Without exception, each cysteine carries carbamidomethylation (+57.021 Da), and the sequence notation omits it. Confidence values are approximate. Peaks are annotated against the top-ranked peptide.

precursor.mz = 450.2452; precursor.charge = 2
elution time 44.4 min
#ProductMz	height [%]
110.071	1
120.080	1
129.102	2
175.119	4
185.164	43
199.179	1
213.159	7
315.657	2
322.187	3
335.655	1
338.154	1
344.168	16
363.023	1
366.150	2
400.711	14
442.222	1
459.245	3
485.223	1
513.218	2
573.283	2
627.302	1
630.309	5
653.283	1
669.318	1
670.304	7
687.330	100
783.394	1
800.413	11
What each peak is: 110.07 [H immonium]; 120.08 [F immonium]; 175.12 [y1]; 185.16 [a2]; 213.16 [b2]; 315.66 [y5++]; 322.19 [y2]; 335.66 [y6-NH3++]; 344.17 [y6++]; 366.15 [int(GGNH)]; 400.71 [y7++]; 442.22 [y3-NH3]; 459.25 [y3]; 573.28 [y4]; 630.31 [y5]; 670.30 [y6-NH3]; 687.33 [y6]; 783.39 [y7-NH3]; 800.41 [y7]
Sequence: VIGGNHFR
Reliability: very strong, 99%
Modifications: none
Molecular formula: C40H62N14O10
Share of listed intensity explained: 95%
Bonds covered: 7 of 7
Observed mass: 898.476 Da
Residues whose order the peaks leave open: none

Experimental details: Species of origin: Homo sapiens. Fragmented by HCD.